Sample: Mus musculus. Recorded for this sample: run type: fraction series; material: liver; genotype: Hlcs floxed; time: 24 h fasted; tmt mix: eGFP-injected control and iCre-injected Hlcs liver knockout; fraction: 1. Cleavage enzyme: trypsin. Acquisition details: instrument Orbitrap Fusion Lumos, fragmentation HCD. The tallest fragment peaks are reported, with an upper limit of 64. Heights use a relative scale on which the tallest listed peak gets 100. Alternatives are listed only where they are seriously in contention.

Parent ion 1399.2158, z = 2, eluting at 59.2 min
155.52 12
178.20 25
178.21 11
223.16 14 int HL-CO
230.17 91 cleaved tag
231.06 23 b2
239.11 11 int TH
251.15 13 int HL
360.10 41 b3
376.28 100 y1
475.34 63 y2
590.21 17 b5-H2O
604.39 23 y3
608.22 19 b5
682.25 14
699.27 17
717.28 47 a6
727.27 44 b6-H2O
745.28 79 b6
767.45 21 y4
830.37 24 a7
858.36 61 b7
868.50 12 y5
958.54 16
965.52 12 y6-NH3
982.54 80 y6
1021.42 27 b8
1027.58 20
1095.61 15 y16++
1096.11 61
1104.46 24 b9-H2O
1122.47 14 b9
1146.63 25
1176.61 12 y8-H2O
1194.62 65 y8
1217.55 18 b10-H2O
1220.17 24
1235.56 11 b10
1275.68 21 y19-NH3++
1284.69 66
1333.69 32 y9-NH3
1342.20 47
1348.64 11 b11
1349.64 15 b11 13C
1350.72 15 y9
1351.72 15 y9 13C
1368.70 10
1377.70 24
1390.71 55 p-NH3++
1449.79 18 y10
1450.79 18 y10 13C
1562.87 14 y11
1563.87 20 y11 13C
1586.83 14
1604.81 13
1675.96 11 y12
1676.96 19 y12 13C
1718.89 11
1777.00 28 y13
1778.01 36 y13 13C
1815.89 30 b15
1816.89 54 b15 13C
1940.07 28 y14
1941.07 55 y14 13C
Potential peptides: {"DDEFTHLYTLIVRPDNTYEVK(+229.16)": "firm"}
Modifications: a TMT 6/10/11-plex tag on K21
Chemical formula: C124[13C]4H194N29[15N]O40
Calculated mass: 2796.4173 Da
Share of listed intensity explained: 78%
Cleavages seen: 17 of 20
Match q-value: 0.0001